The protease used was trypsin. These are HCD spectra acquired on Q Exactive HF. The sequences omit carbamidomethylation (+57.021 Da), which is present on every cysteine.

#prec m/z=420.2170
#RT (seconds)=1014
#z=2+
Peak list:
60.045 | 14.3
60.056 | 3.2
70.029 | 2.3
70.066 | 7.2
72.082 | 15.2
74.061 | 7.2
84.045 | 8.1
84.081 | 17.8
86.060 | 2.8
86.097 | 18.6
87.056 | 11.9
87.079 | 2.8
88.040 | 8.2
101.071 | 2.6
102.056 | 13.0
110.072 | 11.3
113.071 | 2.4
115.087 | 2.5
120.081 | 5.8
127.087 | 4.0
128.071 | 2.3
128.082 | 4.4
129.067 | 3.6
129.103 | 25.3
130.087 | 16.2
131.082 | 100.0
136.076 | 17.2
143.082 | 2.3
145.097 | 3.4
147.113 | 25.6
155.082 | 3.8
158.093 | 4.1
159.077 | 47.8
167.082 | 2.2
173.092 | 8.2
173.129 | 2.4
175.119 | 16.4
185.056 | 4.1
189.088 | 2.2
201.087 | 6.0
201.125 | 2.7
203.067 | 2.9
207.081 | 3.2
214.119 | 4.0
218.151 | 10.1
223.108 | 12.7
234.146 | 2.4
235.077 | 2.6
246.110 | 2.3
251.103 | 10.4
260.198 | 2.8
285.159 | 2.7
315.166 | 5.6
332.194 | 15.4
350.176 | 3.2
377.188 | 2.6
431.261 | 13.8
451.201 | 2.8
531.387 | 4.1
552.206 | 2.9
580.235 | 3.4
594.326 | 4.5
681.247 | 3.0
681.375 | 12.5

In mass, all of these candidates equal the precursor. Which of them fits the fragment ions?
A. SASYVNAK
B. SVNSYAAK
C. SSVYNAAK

A, i.e. SASYVNAK.

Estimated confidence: 99%
Assignments:
ion	m/z
a1	60.05
V immonium	72.08
K-NH3 immonium	84.08
N immonium	87.06
y1-H2O	129.10
y1-NH3	130.09
a2	131.08
Y immonium	136.08
y1	147.11
b2	159.08
y2-NH3	201.13
internal-VN	214.12
y2	218.15
internal-SY-CO	223.11
b3	246.11
internal-SY	251.10
y3-NH3	315.17
y3	332.19
y4	431.26
y5	594.33